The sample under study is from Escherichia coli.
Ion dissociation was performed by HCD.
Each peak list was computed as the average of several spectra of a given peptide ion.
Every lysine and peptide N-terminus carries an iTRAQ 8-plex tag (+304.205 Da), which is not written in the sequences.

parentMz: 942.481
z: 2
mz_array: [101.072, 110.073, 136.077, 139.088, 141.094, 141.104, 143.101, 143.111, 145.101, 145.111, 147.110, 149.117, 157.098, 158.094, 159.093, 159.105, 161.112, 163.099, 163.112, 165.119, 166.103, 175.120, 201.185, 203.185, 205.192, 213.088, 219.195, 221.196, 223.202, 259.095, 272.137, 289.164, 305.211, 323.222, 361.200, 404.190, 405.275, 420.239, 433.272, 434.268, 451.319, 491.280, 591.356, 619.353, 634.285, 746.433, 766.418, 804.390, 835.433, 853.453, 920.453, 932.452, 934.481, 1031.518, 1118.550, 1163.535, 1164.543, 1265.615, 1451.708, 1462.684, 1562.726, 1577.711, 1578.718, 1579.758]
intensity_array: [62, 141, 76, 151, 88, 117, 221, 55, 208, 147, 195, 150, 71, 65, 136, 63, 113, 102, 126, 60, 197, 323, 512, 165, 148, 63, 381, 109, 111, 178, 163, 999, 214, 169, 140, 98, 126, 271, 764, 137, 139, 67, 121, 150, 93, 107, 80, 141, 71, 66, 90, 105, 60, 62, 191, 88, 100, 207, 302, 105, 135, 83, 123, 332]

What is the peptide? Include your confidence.
QWFSVQGITEDNR
Probability correct: 99%

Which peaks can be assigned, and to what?
101.072 is Q immonium, 158.094 is y(1)-17, 159.093 is W immonium, 175.120 is y(1), 272.137 is y(2)-17, 289.164 is y(2), 305.211 is cleaved tag, 404.190 is y(3), 405.275 is a(1), 433.272 is b(1), 434.268 is b(1) iso1, 591.356 is a(2), 619.353 is b(2), 634.285 is y(5), 766.418 is b(3), 804.390 is y(7), 835.433 is b(4)-18, 853.453 is b(4), 932.452 is y(8), 1031.518 is y(9), 1118.550 is y(10), 1265.615 is y(11), 1451.708 is y(12)

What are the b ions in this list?
b1, b2, b3 and b4.

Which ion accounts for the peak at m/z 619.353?
The peak at m/z 619.353 is assigned to b(2), which represents the first 2 residues (QW), charge 1+.

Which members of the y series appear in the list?
y1, y2, y3, y5, y7, y8, y9, y10, y11 and y12.

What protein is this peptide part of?
Esterase YpfH (ypfH, P76561), residues 64 to 76.